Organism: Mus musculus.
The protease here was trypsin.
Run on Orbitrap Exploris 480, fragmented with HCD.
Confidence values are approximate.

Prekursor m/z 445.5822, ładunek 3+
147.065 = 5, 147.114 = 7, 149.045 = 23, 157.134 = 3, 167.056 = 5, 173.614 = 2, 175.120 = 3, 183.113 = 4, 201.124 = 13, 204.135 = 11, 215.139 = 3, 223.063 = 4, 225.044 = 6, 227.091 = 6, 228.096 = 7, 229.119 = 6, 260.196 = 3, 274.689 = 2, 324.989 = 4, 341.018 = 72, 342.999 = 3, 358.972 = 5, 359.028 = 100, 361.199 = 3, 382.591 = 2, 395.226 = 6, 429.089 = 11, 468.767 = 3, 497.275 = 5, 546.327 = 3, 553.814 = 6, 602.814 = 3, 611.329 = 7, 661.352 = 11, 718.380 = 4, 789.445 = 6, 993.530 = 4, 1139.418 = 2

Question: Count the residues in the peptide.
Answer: The peptide is 12 residues long.

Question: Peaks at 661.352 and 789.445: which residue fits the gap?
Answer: gap=128.093; residue=lysine (K); residue mass=128.095

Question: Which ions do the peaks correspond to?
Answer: 147.114 -> y1 +K, 260.196 -> y2 +I, 546.327 -> y5 +GQT, 661.352 -> y6 +D, 789.445 -> y7 +K, 395.226 -> y7^2, 468.767 -> y8^2 +F, 993.530 -> y9 +G, 497.275 -> y9^2, 553.814 -> y10^2 +L, 611.329 -> y11^2 +D, 229.119 -> b2 +LD, 602.814 -> y11-NH3^2, 201.124 -> a2

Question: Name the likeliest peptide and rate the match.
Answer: LDLGFKDGQTIK
Confidence in the match: 0.99

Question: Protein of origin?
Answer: Adaptin ear-binding coat-associated protein 2 (Necap2, Q9D1J1), residues 148 to 159.

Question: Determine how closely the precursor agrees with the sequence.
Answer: With a calculated m/z of 445.5820, the error comes to +0.5 ppm.

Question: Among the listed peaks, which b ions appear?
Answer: b2.

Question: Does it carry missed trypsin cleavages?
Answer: No cut occurred after K6, so the count is 1.